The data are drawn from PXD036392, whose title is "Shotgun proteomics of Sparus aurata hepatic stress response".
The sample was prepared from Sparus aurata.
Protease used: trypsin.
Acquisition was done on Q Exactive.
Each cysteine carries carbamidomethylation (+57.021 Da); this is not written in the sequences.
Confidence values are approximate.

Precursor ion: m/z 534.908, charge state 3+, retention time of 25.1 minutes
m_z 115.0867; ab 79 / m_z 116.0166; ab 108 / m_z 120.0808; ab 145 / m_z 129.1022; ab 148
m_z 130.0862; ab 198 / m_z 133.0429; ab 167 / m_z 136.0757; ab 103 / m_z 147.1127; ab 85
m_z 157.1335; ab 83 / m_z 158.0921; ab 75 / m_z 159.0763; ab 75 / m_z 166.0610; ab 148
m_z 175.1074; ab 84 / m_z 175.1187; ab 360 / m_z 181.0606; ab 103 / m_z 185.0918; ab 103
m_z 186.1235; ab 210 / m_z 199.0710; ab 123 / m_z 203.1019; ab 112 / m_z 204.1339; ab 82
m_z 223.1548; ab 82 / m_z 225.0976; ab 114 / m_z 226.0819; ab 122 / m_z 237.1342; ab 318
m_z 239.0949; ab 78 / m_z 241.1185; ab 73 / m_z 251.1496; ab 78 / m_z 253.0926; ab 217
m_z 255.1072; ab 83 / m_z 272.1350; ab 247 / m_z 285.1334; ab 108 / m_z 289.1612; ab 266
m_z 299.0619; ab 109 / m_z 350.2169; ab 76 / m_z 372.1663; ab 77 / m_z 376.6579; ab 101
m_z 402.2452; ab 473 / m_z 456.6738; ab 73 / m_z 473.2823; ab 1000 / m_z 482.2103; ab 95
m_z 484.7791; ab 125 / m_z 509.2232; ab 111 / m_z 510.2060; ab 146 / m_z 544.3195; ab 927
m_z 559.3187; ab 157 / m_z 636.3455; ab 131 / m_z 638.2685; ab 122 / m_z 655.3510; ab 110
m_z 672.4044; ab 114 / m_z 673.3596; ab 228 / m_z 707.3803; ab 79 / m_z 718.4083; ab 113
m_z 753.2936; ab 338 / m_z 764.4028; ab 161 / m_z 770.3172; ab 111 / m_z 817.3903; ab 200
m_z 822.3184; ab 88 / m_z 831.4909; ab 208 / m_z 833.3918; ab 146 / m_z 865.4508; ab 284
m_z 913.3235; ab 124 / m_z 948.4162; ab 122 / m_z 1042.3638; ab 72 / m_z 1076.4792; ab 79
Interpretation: QNFHQDCEAAINR (confidence 99%)
PTMs: only the fixed ones | Formula: C65H99N23O23S | Share of listed intensity explained: 56% | Cleavages seen: 9 of 12 | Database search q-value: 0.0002 | Order not shown by the fragments: Q1-H4
Labelled peaks: 120.0808 -> immonium F; 133.0429 -> immonium C(cam); 158.0921 -> y1-NH3; 175.1187 -> y1; 225.0976 -> b2-H2O; 226.0819 -> b2-NH3; 272.1350 -> y2-NH3; 285.1334 -> internal FH; 289.1612 -> y2; 372.1663 -> b3-H2O; 376.6579 -> b6-H2O++; 402.2452 -> y3; 456.6738 -> b7-H2O++; 473.2823 -> y4; 509.2232 -> b4-H2O; 510.2060 -> b4-NH3; 544.3195 -> y5; 638.2685 -> b5-NH3; 655.3510 -> y6-H2O; 673.3596 -> y6; 753.2936 -> b6-NH3; 770.3172 -> b6; 833.3918 -> y7; 913.3235 -> b7-NH3; 948.4162 -> y8; 1042.3638 -> b8-NH3; 1076.4792 -> y9